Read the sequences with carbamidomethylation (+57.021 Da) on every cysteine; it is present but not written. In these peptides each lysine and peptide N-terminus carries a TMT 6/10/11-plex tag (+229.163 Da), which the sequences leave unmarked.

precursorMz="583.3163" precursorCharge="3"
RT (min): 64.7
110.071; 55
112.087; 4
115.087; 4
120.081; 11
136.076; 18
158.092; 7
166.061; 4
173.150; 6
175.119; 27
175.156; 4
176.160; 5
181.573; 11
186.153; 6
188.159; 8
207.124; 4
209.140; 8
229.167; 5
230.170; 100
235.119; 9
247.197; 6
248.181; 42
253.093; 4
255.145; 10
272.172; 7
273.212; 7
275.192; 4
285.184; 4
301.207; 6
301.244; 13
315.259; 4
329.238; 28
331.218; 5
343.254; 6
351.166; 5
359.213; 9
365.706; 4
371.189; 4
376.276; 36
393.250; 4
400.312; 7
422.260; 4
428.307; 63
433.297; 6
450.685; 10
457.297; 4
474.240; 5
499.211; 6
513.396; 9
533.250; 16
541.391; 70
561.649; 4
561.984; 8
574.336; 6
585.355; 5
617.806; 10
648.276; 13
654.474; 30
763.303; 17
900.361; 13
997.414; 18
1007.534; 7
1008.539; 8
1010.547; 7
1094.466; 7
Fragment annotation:
* 175.12 = y1 +R
* 272.17 = y2 +P
* 533.25 = y4 +CT
* 648.28 = y5 +D
* 763.30 = y6 +D
* 900.36 = y7 +H
* 450.69 = y7^2+
* 997.41 = y8 +P
* 499.21 = y8^2+
* 1094.47 = y9 +P
* 329.24 = b1 +V
* 428.31 = b2 +V
* 541.39 = b3 +I
* 654.47 = b4 +I
* 158.09 = y1-NH3
* 255.15 = y2-NH3
* 301.24 = a1
* 400.31 = a2
* 513.40 = a3
* 207.12 = int PH-CO
* 235.12 = int PH
* 253.09 = int HD
* 110.07 = H immonium
* 112.09 = R-NH3 immonium
* 230.17 = whole tag
Peptide call: VVIIPPHDDCTPR - 0.99
Error: -1.1 ppm | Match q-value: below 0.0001 | Protein: Signal-induced proliferation-associated 1-like protein 1 (Sipa1l1, Q8C0T5) | Species: Mus musculus | Residues whose order the peaks leave open: C10-T11

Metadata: In terms of species, the sample is from Mus musculus. Sample details: strain: C57BL/6J background; material: hippocampus; time: postnatal day 20; extract: total proteome (phospho-enrichment flow-through), high-pH reversed-phase fraction; tmt mix: 5 control and 5 Ndr1/2 double knockout hippocampi; fraction: high-pH fraction 4. Digest: trypsin. Recorded with HCD fragmentation (instrument: Orbitrap Eclipse).